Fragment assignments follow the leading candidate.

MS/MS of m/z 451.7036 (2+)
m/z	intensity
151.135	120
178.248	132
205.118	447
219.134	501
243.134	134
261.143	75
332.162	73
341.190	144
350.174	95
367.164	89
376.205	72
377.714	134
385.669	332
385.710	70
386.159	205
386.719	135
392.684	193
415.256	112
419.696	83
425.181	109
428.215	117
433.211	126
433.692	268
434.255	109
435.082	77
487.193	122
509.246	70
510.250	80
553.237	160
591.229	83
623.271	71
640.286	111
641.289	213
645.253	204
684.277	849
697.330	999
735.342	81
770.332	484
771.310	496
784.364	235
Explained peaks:
- 219.134: y2
- 350.174: y3
- 553.237: b6
- 684.277: b7
- 771.310: b8
- 386.159: b8^2+
- 332.162: y3-H2O
Proposed sequence: GHSGDVMSL (high); HHFMMSL (very low)
More than one sequence is compatible with the scan.
Modified residues: none; Chemical formula: C36H59N11O14S; Monoisotopic mass: 901.3964 Da; Share of listed intensity explained: 29%; Neutral mass: 901.393 Da; Residues the ladder does not order: G1-V6

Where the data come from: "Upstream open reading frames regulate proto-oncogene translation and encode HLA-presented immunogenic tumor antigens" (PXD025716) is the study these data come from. This one is from Homo sapiens. The sample: material: CD34-enriched hematopoietic progenitor cells from mobilized blood; clinical group: benign (no hematological malignancy); extract: HLA class I peptides (W6/32 immunoaffinity); method: nano-LC-MS/MS, Orbitrap Fusion Lumos, CID, positive. No digest: the peptides were measured without adding a protease. Fragmentation | CID.